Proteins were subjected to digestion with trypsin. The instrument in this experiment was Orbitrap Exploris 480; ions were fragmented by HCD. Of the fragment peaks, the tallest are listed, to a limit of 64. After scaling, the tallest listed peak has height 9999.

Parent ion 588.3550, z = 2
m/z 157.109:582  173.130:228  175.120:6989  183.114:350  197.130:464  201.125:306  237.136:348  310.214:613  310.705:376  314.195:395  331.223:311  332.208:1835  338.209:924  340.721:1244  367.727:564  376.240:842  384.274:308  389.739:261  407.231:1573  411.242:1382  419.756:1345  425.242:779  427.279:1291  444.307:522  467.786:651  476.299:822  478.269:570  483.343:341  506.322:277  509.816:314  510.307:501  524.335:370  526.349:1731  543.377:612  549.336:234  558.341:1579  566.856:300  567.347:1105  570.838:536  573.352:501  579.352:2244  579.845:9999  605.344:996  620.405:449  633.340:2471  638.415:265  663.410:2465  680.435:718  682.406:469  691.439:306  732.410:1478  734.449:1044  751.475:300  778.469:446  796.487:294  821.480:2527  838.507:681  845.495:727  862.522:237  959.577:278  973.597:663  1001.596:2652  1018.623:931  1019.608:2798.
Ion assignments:
- y1-18, 157.109
- int IS-28, 173.130
- y1, 175.120
- int IS-18, 183.114
- a2, 197.130
- int IS, 201.125
- int HV, 237.136
- a3, 310.214
- y2-17, 314.195
- y2, 331.223
- y5-17(2+), 332.208
- b3, 338.209
- y5(2+), 340.721
- y6-17(2+), 367.727
- y6(2+), 376.240
- b4-18, 407.231
- y7-17(2+), 411.242
- y7(2+), 419.756
- b4, 425.242
- y3-17, 427.279
- y3, 444.307
- y8-17(2+), 467.786
- y8(2+), 476.299
- b5-18, 478.269
- int HVLR, 506.322
- y4-17, 526.349
- y4, 543.377
- precursor-18(2+), 579.352
- precursor-17(2+), 579.845
- a6, 605.344
- b6, 633.340
- y5-17, 663.410
- y5, 680.435
- b7, 732.410
- y6-17, 734.449
- y6, 751.475
- y7-17, 821.480
- y7, 838.507
- b8, 845.495
- a9, 973.597
- b9, 1001.596
Candidates:
#1 [Gln->pyro-Glu]-QLISAHVLRR	almost certain, 99%
Elemental formula: C52H90N18O13 | Calculated monoisotopic mass: 1174.6935 Da | Mass error: +1.7 ppm | Matched intensity: 81% | Backbone bonds with an ion: 8 of 9